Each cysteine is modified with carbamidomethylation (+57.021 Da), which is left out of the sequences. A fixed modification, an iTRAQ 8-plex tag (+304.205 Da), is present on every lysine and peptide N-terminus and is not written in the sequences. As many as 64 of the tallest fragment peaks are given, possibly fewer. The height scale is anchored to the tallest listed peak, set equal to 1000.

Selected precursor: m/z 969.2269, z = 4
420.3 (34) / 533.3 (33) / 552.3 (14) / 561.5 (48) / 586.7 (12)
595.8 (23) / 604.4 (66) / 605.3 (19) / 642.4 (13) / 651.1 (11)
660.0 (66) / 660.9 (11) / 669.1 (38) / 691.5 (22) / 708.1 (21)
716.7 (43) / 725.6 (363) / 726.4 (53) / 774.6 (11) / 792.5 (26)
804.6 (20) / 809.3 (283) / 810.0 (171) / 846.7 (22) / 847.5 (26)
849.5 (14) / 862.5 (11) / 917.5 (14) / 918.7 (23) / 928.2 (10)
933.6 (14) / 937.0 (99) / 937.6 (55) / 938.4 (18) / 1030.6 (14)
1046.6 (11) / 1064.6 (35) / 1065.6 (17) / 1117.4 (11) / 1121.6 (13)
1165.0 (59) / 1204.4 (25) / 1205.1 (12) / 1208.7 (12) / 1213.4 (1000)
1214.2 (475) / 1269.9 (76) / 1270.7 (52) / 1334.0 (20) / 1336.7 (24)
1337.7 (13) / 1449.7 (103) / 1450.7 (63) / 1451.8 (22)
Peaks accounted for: 420.3: b1; 604.4: b3; 605.3: b3 13C; 691.5: b4; 725.6: b12²⁺; 792.5: b5; 809.3: y24³⁺; 937.6: y28³⁺; 1165.0: y23²⁺; 1213.4: y24²⁺; 1269.9: y25²⁺; 1336.7: b11; 1337.7: b11 13C; 1449.7: b12; 1450.7: b12 13C
Top candidate: DLASTGSQGSQLPPPQAQAQPSGTGGSVSGPDRYDR
Estimated confidence: 90%
Also possible: none
Molecular formula: C154[13C]7H257N50[15N]O60 | Calculated monoisotopic mass: 3872.8832 Da | Matched intensity: 59% | Cleavages seen: 8 of 35 | From protein: Interferon regulatory factor 2 binding protein 1 (Irf2bp1, D4AAZ8) | Neutral mass: 3872.878 Da

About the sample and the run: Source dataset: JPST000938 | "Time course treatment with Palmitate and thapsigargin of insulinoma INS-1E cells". The sample is from Rattus rattus. Digested with trypsin. Data were collected with CID fragmentation on LTQ Orbitrap Velos. Fragment m/z values are accurate only to about 0.5.